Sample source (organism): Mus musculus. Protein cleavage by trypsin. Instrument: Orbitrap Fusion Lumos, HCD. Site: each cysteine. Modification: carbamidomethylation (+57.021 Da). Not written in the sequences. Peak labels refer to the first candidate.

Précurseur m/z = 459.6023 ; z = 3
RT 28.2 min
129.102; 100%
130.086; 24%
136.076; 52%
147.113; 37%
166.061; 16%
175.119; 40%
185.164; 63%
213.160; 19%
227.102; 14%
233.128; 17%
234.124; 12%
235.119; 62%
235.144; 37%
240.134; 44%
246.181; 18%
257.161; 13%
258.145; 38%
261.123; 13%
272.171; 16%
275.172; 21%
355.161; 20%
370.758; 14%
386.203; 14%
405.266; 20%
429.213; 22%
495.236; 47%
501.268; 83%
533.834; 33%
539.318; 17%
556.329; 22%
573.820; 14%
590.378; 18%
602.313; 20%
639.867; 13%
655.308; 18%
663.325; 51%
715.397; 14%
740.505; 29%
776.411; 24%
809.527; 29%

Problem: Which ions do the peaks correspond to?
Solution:
y1	147.11
y2	246.18
y7	740.51
y7++	370.76
b2	213.16
y1-H2O	129.10
y1-NH3	130.09
y8-H3PO4	809.53
y8-H3PO4++	405.27
y10-H3PO4++	533.83
y10-H2O++	573.82
y11-H3PO4++	590.38
b5-H3PO4	539.32
a2	185.16

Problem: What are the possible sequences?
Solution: VLEKS[Phospho]PGKLVVK
ID confidence: secure, 99%
Alternative assignments: n/a
Probably mixed in: PHPYPALTPEQK, 3+, precursor 459.91. Ions: b2 235.12, y2 275.17, b4 495.24, y4 501.27, y5 602.31, b6 663.33, y6 715.40, b7 776.41